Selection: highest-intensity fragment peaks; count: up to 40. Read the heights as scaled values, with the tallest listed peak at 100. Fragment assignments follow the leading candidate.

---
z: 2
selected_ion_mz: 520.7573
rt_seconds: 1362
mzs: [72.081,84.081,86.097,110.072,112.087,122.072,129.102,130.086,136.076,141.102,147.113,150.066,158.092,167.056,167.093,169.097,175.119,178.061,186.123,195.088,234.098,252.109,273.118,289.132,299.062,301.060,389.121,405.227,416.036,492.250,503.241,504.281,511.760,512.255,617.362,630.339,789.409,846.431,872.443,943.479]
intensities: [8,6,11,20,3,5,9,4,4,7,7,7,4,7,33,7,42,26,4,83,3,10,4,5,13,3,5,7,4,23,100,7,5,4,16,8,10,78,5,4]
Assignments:
| m/z | ion |
|---|---|
| 195.088 | b2 |
| 846.431 | y8 |
| 175.119 | y1 |
| 167.093 | a2 |
| 492.250 | y9++ |
| 110.072 | immonium H |
| 617.362 | y5 |
| 86.097 | immonium L/I |
| 252.109 | b3 |
| 789.409 | y7 |
| 504.281 | y4 |
| 158.092 | y1-NH3 |
| 273.118 | y2-NH3 |
| 234.098 | b3-H2O |
| 112.087 | immonium R-NH3 |
First choice: GHGGDITLDR (confident, 99%)
Formula: C42H69N15O16

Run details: The sample analysed here came from Methylocystis hydrogenophila. Sample details: strain: SC2; material: cells. The digestion used trypsin. MS/MS acquired on Q Exactive.